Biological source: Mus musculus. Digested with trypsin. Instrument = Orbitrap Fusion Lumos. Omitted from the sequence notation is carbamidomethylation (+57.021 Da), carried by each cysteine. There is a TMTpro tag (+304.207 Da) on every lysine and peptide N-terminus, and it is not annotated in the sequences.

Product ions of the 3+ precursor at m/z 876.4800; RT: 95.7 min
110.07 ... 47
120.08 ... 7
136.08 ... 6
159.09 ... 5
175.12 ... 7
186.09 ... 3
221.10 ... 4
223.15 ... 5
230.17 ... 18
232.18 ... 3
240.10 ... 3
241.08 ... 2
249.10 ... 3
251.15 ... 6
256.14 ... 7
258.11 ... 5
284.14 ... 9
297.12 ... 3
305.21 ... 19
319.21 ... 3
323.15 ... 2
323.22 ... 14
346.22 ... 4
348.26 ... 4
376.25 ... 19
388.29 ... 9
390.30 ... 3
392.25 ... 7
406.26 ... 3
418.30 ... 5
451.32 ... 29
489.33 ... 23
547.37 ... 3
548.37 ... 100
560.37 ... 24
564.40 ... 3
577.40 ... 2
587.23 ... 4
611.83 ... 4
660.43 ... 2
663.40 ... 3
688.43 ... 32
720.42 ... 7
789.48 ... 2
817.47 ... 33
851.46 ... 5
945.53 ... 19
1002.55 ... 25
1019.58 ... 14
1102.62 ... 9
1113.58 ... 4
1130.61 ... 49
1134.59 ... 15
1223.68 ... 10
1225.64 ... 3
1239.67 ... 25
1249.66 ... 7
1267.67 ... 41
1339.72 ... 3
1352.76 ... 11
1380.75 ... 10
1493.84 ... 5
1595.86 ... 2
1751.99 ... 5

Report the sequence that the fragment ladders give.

Given a precursor m/z of 876.4800 and a charge of 3+, the neutral mass equals 2626.418 Da.

y ladder, read from the C-terminal end, beginning with water plus a proton (19.018):
y1 451.32: +432.30 = K(+304.21)
y2 548.37: +97.05 = P
y3 663.40: +115.03 = D
y4 720.42: +57.02 = G
y5 851.46: +131.04 = M
y7 1134.59: +283.13 = a gap (could be P + W, in either order)
The whole peptide (MH+) lies 1492.84 above the last y ion, matching a stretch that the mass alone does not identify

Stepping through the b ions from the N-terminus, beginning from a proton (1.007):
b1 376.25: +375.24 = A with the terminal +304.21
b2 489.33: +113.08 = L/I
b3 560.37: +71.04 = A
b4 688.43: +128.06 = Q
b5 817.47: +129.04 = E
b6 945.53: +128.06 = Q
b7 1002.55: +57.02 = G
b8 1130.61: +128.06 = Q
b9 1267.67: +137.06 = H
b10 1380.75: +113.08 = L/I
b11 1493.84: +113.09 = L/I

Sequence with mass gaps: ALAQEQGQHLL[283.13]MGDPK. I and L are not distinguished.

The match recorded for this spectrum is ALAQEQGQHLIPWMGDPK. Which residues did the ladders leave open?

The gap of 283.13 is PW, calculated 283.132.
The peptide's calculated mass is 2626.419 Da.

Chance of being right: 0.99
Assignments: 110.07 = imm H; 159.09 = imm W; 186.09 = int(QG); 223.15 = int(HL-CO); 240.10 = int(QE-H2O); 251.15 = int(HL); 256.14 = int(PW-CO); 258.11 = int(QE); 284.14 = int(PW); 305.21 = whole tag; 323.15 = int(GQH); 348.26 = a1; 376.25 = b1; 451.32 = y1; 489.33 = b2; 548.37 = y2; 560.37 = b3; 587.23 = int(PWMGD); 660.43 = a4; 663.40 = y3; 688.43 = b4; 720.42 = y4; 789.48 = a5; 817.47 = b5; 851.46 = y5; 945.53 = b6; 1002.55 = b7; 1102.62 = a8; 1113.58 = b8-NH3; 1130.61 = b8; 1134.59 = y7; 1239.67 = a9; 1249.66 = b9-H2O; 1267.67 = b9; 1352.76 = a10; 1380.75 = b10; 1493.84 = b11